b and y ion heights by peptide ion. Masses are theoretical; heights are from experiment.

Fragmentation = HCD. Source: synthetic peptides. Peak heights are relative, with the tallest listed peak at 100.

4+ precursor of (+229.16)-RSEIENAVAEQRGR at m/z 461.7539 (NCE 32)
175.119, 3 (y1)
193.639, 3 (b1^2)
232.140, 4 (y2)
237.155, 2 (b2^2)
258.654, 100 (y4^2)
301.677, 16 (b3^2)
323.175, 2 (y5^2)
358.219, 2 (b4^2)
358.694, 7 (y6^2)
408.228, 9 (y7^2)
422.740, 10 (b5^2)
443.746, 15 (y8^2)
479.761, 36 (b6^2)
500.768, 25 (y9^2)
515.280, 51 (b7^2)
538.292, 2 (b12^3)
557.299, 5 (b13^3)
564.814, 20 (b8^2)
600.333, 15 (b9^2)
621.831, 8 (y11^2)
664.854, 22 (b10^2)
686.352, 2 (y12^2)
716.380, 1 (y6)
729.868, 1 (y13^2)
1029.553, 1 (b7)

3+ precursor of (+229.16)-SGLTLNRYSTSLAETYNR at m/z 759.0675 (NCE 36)
175.119, 86 (y1)
317.202, 14 (b1)
486.295, 29 (b7^2)
487.308, 29 (b3)
553.273, 57 (y4)
588.355, 57 (b4)
682.315, 14 (y5)
701.440, 43 (b5)
705.383, 43 (b11^2)
761.925, 43 (b12^2)
797.444, 57 (b13^2)
815.482, 29 (b6)
861.965, 100 (b14^2)
866.437, 29 (y7)
912.489, 43 (b15^2)
953.469, 43 (y8)
980.000, 29 (y17^2)
1051.042, 57 (b17^2)
1054.516, 29 (y9)
1141.548, 43 (y10)
1304.612, 43 (y11)

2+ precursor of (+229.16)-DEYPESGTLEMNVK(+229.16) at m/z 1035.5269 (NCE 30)
345.197, 64 (b1)
376.276, 90 (y1)
474.240, 93 (b2)
475.344, 25 (y2)
589.387, 23 (y3)
637.303, 100 (b3)
717.379, 9 (y11^2)
720.428, 37 (y4)
798.911, 9 (y12^2)
849.470, 19 (y5)
863.398, 17 (b5)
950.430, 15 (b6)
962.554, 16 (y6)
1108.500, 15 (b8)
1120.623, 14 (y8)
1207.655, 25 (y9)
1350.626, 17 (b10)
1433.751, 74 (y11)
1595.710, 10 (b12)